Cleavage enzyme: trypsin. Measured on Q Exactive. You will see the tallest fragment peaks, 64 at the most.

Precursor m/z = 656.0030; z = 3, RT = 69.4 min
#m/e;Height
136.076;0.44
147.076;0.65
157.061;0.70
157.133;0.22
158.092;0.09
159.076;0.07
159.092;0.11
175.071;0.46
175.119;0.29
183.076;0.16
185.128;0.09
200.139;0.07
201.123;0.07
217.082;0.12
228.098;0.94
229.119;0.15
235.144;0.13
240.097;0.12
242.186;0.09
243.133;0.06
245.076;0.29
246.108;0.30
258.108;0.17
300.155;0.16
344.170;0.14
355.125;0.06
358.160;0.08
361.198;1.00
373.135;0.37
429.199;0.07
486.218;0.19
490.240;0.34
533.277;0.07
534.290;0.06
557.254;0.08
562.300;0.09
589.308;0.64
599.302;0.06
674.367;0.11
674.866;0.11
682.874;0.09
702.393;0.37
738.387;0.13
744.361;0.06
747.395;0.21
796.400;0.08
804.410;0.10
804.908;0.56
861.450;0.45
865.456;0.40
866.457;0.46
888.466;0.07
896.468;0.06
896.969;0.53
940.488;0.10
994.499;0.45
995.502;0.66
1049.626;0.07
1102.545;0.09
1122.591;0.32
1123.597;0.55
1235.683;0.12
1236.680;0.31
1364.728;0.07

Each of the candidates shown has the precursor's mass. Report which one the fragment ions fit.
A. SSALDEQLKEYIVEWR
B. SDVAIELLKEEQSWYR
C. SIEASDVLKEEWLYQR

A: SSALDEQLKEYIVEWR.

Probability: 0.99
Identified fragments:
  136.076 Imm-Y
  147.076 a(2)
  157.061 b(2)-H2O
  157.133 int. AL-CO
  158.092 y(1)-NH3
  159.076 int. SA
  159.092 Imm-W
  175.071 b(2)
  175.119 y(1)
  185.128 int. AL
  201.123 int. LD-CO
  217.082 int. DE-CO
  228.098 b(3)-H2O
  229.119 int. LD
  240.097 int. EQ-H2O
  242.186 int. LK
  245.076 int. DE
  246.108 b(3)
  258.108 int. EQ
  300.155 int. ALD
  344.170 y(2)-NH3
  355.125 int. DEQ-H2O
  358.160 int. LDE
  361.198 y(2)
  373.135 int. DEQ
  429.199 int. ALDE
  486.218 int. LDEQ
  490.240 y(3)
  534.290 int. LKEY
  589.308 y(4)
  702.393 y(5)
  804.410 y(12) 2+
  865.456 y(6)
  896.468 y(14) 2+
  994.499 y(7)
  1122.591 y(8)
  1235.683 y(9)